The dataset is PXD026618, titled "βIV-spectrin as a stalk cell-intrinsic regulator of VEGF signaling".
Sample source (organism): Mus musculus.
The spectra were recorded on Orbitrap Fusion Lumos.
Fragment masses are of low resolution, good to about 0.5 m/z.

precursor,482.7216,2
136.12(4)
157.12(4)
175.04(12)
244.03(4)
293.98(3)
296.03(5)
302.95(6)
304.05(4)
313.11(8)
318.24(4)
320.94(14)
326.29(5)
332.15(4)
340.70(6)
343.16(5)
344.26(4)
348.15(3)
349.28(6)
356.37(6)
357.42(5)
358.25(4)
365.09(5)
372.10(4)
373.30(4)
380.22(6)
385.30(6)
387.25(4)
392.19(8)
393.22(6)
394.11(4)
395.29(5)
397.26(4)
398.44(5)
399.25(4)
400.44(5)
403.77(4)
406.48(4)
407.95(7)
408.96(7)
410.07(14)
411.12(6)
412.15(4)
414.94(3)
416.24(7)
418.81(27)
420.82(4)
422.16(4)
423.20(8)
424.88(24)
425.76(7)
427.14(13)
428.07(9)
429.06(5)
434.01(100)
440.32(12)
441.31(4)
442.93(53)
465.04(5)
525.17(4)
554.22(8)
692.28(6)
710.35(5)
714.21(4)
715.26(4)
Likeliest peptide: RSS(+79.97)NPPAR (probable, 85%); else RS(+79.97)SNPPAR (outside chance, 10%)
The site of the modification is ambiguous.
PTMs: phosphorylation on S3; Calculated mass: 963.4287 Da; Mass error: -0.1 ppm; Intensity explained: 35%; Backbone bonds with an ion: 5 of 7; From protein: Eukaryotic translation initiation factor 4B (Eif4b, Q8BGD9); Order not fixed by the main ion series: R1-S2, P6-A7
Peak assignments (top candidate): 434.01 (parent-H3PO4^2), 427.14 (b4-H3PO4), 440.32 (y4), 175.04 (y1), 423.20 (y4-NH3), 313.11 (b3-H3PO4), 554.22 (y5), 692.28 (b7-H3PO4), 343.16 (y3), 710.35 (y7-H3PO4), 244.03 (b2), 441.31 (y4+i), 525.17 (b4)